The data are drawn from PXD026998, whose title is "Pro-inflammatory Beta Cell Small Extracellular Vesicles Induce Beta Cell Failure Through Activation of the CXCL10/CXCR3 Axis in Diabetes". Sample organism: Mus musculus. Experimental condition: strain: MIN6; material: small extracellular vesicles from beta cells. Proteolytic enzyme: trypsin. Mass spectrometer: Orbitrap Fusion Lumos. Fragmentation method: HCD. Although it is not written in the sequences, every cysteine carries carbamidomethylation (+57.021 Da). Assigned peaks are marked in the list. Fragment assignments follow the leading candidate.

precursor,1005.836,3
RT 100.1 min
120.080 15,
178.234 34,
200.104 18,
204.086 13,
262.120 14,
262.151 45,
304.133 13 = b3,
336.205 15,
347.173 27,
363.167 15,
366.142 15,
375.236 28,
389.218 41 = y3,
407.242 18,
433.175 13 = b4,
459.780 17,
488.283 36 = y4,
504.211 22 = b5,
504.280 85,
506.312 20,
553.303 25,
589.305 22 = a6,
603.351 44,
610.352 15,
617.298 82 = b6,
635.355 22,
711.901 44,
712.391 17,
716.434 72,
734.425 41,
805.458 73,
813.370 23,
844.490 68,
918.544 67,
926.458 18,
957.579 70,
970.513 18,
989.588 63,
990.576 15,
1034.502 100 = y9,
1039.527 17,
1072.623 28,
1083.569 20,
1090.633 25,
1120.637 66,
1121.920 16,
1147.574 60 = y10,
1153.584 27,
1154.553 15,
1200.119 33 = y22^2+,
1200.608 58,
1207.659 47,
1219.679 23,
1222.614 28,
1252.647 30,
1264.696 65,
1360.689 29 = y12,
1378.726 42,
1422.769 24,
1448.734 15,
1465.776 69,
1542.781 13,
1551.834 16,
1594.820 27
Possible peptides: {"GM[Oxidation]VEALPDGLSVEDILNVLGM[Oxidation]ENVVNQK": 0.90}
Chemical formula: C128H215N33O46S2 | Theoretical neutral mass: 3014.4940 Da | Share of listed intensity explained: 21% | Bonds covered: 9 of 27 | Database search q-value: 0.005 | Source protein: Secretogranin-2 (Scg2, Q03517) | Organism: Mus musculus | Observed mass: 3014.486 Da | Order taken from the database: G1-V3, P7-L16, N17-V18, G20-V24, N26-K28
Further peaks fit a co-eluting peptide: VVHAVEVALATFNAESNGSYLQLVEISR (3+, m/z 1006.20): y2 (262.151) | b3 (336.205) | y3 (375.236) | b4 (407.242) | y4 (504.280) | b5 (506.312) | b6 (635.355) | y6 (716.434) | b7 (734.425) | b8 (805.458) | y7 (844.490) | b9 (918.544) | y8 (957.579) | b11 (1090.633) | y9 (1120.637) | y11 (1264.696) | y12 (1378.726) | b14 (1422.769)